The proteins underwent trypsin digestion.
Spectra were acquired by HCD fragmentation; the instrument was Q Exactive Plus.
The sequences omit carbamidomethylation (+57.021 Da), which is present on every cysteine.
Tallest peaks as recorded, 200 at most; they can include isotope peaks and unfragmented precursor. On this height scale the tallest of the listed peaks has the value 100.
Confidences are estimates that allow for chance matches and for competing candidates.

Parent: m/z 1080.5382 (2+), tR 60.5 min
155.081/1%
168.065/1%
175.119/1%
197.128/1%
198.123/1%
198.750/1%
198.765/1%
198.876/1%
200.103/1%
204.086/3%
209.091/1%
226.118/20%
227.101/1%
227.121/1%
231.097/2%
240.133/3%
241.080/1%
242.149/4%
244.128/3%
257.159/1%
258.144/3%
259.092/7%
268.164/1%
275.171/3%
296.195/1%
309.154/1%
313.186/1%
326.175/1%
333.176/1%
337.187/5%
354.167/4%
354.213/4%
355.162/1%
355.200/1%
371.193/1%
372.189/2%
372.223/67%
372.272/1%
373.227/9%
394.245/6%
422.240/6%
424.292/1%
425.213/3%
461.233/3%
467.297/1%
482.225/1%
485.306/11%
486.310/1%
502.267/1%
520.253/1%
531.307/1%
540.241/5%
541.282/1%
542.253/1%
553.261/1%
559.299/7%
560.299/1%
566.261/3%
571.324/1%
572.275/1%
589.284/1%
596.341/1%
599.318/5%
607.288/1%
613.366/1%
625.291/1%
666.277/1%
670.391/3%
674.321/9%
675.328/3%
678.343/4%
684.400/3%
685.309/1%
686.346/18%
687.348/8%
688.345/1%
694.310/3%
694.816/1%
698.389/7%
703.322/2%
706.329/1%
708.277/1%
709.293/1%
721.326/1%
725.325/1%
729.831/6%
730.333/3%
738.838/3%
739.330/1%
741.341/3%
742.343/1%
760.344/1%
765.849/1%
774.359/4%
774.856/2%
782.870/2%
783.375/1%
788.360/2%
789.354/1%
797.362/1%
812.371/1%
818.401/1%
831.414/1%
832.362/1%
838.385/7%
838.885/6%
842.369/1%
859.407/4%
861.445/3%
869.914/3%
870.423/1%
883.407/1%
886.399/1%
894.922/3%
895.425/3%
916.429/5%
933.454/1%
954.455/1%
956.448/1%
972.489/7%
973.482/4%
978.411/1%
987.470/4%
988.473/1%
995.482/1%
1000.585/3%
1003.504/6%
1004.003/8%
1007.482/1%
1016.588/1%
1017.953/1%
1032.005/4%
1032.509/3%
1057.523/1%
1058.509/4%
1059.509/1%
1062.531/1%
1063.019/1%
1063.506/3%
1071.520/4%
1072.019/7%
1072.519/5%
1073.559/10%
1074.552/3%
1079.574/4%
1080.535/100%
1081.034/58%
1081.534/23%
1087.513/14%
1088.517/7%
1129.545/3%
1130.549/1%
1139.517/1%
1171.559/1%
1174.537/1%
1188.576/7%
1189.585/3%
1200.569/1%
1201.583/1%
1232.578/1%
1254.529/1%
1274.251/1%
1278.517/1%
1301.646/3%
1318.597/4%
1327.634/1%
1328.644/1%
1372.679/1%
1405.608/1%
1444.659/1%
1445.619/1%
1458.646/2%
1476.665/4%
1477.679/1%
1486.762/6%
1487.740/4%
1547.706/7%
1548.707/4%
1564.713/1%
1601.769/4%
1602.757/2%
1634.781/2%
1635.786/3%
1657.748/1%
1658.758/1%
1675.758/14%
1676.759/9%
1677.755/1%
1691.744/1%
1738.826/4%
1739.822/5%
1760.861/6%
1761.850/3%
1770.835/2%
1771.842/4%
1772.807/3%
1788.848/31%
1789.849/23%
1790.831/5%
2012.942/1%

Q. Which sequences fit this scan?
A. PGPGLHDNAIDSGSSAAQLPQK, probability 99%

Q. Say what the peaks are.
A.
275.171: y2+ +QK
372.223: y3+ +P
485.306: y4+ +L
613.366: y5+ +Q
684.400: y6+ +A
1073.559: y11+
1188.576: y12+ +D
1486.762: y15+ +NAI
1601.769: y16+ +D
1738.826: y17+ +H
869.914: y17++
1003.504: y20++ +PGL
1032.005: y21++ +G
155.081: b2+ +PG
309.154: b4+ +PG
422.240: b5+ +L
559.299: b6+ +H
674.321: b7+ +D
788.360: b8+ +N
859.407: b9+ +A
972.489: b10+ +I
1087.513: b11+ +D
1174.537: b12+ +S
1318.597: b14+ +GS
703.322: b15++ +S
1476.665: b16+ +A
738.838: b16++
1547.706: b17+ +A
774.359: b17++
1675.758: b18+ +Q
838.385: b18++
1788.848: b19+ +L
894.922: b19++
1007.482: b21++ +PQ
257.159: y2-H2O+
258.144: y2-NH3+
354.213: y3-H2O+
355.200: y3-NH3+
467.297: y4-H2O+
596.341: y5-NH3+
1171.559: y12-NH3+
678.343: y14-NH3++
541.282: b6-H2O+
842.369: b9-NH3+
607.288: b13-H2O++
694.310: b15-H2O++
1458.646: b16-H2O+
729.831: b16-H2O++
765.849: b17-NH3++
1657.748: b18-H2O+
1658.758: b18-NH3+
1770.835: b19-H2O+
1771.842: b19-NH3+
394.245: a5+
1760.861: a19+
1071.520: precursor-H2O++
1072.019: precursor-NH3++
1080.535: precursor++
198.123: int PQ-CO
200.103: int AQ
226.118: int PQ
242.149: int QL
268.164: int PGL
313.186: int AQL
520.253: int PGLHD
227.121: int PQ M+1
373.227: y3+ M+1
486.310: y4+ M+1
560.299: b6+ M+1
675.328: b7+ M+1
694.816: b15-H2O++ M+1
730.333: b16-H2O++ M+1
774.856: b17++ M+1
838.885: b18++ M+1
870.423: y17++ M+1
895.425: b19++ M+1
1004.003: y20++ M+1
1032.509: y21++ M+1
1072.519: precursor-NH3++ M+1
1081.034: precursor++ M+1
1081.534: precursor++ M+2
1088.517: b11+ M+1
1189.585: y12+ M+1
1477.679: b16+ M+1
1548.707: b17+ M+1
1676.759: b18+ M+1
1677.755: b18+ M+2
1739.822: y17+ M+1
1789.849: b19+ M+1

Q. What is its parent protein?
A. Syndecan-3 (Sdc3, Q64519), residues 356 to 377.